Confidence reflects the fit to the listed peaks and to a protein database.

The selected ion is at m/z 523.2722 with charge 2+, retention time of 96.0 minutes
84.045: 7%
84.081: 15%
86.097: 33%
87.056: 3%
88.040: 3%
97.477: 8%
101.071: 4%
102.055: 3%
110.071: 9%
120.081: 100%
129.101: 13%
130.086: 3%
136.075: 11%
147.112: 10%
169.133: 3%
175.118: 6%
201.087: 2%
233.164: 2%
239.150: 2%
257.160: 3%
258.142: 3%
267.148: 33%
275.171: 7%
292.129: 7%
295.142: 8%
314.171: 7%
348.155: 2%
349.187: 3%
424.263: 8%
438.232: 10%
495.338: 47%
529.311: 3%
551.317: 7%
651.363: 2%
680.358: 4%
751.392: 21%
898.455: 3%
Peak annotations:
120.081,immonium F
267.148,a2
86.097,immonium L/I
751.392,y6
84.081,immonium K-17
129.101,y1-18
136.075,immonium Y
147.112,y1
438.232,y3
295.142,b2
551.317,y4
314.171,internal AEI
84.045,immonium E-18
275.171,y2
292.129,internal YQ
680.358,y5
101.071,immonium Q
102.055,immonium E
130.086,y1-17
898.455,y7
258.142,y2-17
257.160,y2-18
201.087,internal AE
348.155,internal FAE
Sequence: FFAEIYQK
Confidence: firm, 99%
Molecular formula: C52H72N10O13 | Theoretical neutral mass: 1044.5280 Da | Share of listed intensity explained: 76% | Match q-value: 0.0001 | Protein: tRNA (guanosine(18)-2'-O)-methyltransferase (TRM3, Q07527) | Residues: 682-689 | Taxon: Saccharomyces cerevisiae | Neutral mass: 1044.530 Da

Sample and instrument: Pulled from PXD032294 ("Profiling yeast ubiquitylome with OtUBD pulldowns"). Sample organism: Saccharomyces cerevisiae. Recorded for this sample: material: whole cell lysate, affinity pulldown eluate; medium: YPD; time: mid-exponential phase. Digestion was done with trypsin. For these measurements the instrument was Q Exactive.